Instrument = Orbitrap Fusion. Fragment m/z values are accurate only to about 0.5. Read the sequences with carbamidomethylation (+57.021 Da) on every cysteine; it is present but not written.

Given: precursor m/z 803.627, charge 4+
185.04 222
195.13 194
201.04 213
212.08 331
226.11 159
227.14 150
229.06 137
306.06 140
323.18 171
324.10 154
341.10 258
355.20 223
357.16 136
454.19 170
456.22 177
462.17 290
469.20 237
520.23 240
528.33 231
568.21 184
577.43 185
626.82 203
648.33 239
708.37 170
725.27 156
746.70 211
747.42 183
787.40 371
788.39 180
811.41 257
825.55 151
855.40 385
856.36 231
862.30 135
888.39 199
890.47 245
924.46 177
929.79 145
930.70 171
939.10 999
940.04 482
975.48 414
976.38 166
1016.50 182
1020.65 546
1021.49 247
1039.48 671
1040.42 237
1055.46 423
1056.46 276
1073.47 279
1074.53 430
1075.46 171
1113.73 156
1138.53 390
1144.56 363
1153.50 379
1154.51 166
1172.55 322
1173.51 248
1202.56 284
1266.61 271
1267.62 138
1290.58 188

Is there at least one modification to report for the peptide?
Yes, it carries a heavy SILAC label on R2 and a heavy SILAC label on R26.

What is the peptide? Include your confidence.
LR[Label:13C(6)15N(4)]PEDSFMSVYPMQTEHHQTPLDYNR[Label:13C(6)15N(4)] - 0.99

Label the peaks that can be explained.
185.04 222 y1
195.13 194 none
201.04 213 none
212.08 331 none
226.11 159 none
227.14 150 none
229.06 137 none
306.06 140 none
323.18 171 none
324.10 154 none
341.10 258 none
355.20 223 none
357.16 136 none
454.19 170 none
456.22 177 none
462.17 290 y3
469.20 237 none
520.23 240 none
528.33 231 none
568.21 184 none
577.43 185 y9^2 or y4
626.82 203 none
648.33 239 none
708.37 170 b6
725.27 156 none
746.70 211 none
747.42 183 none
787.40 371 y6
788.39 180 y6 isotope
811.41 257 none
825.55 151 none
855.40 385 b7
856.36 231 b7 isotope
862.30 135 none
888.39 199 y7
890.47 245 y14^2
924.46 177 none
929.79 145 none
930.70 171 none
939.10 999 y15^2
940.04 482 none
975.48 414 none
976.38 166 none
1016.50 182 y8
1020.65 546 y16^2
1021.49 247 none
1039.48 671 none
1040.42 237 none
1055.46 423 b9-H2O
1056.46 276 none
1073.47 279 b9
1074.53 430 none
1075.46 171 none
1113.73 156 y18^2
1138.53 390 none
1144.56 363 a10
1153.50 379 y9
1154.51 166 none
1172.55 322 b10
1173.51 248 b10 isotope
1202.56 284 none
1266.61 271 none
1267.62 138 none
1290.58 188 y10

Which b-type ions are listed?
b6, b7, b9 and b10.

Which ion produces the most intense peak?
At m/z 939.10 the ion is y15^2, which denotes the last 15 residues (PMQTEHHQTPLDYNR), charge 2+.

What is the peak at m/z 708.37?
You are looking at b6 at m/z 708.37, which corresponds to the first 6 residues (LRPEDS), charge 1+.